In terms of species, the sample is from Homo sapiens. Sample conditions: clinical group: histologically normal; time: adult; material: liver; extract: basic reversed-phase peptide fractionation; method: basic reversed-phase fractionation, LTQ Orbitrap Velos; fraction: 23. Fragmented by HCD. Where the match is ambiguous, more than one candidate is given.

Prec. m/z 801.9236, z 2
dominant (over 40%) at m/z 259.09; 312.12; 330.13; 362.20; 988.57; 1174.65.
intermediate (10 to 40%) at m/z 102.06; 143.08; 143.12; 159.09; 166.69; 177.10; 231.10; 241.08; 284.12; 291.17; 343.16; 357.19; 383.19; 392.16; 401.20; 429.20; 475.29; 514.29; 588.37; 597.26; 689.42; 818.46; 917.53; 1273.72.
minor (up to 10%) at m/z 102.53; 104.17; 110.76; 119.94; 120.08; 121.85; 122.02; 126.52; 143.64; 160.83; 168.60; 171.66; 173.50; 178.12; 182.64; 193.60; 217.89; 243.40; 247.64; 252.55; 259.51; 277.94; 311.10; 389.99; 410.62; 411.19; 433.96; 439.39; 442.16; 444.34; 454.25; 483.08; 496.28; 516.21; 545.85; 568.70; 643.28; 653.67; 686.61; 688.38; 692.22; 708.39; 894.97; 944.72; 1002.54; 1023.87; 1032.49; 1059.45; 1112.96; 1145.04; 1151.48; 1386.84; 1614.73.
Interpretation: EEAVWAVETLIASGK
Confidence: confident
Modified residues: none; Precursor mass error: +1.6 ppm; Share of listed intensity explained: 59%; Species: Homo sapiens; Precursor neutral mass: 1601.833 Da; Order not shown by the fragments: S13-K15
Assignments: 102.06 a1; 159.09 imm(W); 231.10 a2; 241.08 b2-H2O; 259.09 b2; 291.17 y3; 312.12 b3-H2O; 330.13 b3; 357.19 internal AVW; 362.20 y4; 401.20 a4; 411.19 b4-H2O; 429.20 b4; 475.29 y5; 588.37 y6; 597.26 b5-H2O; 689.42 y7; 818.46 y8; 917.53 y9; 988.57 y10; 1174.65 y11; 1273.72 y12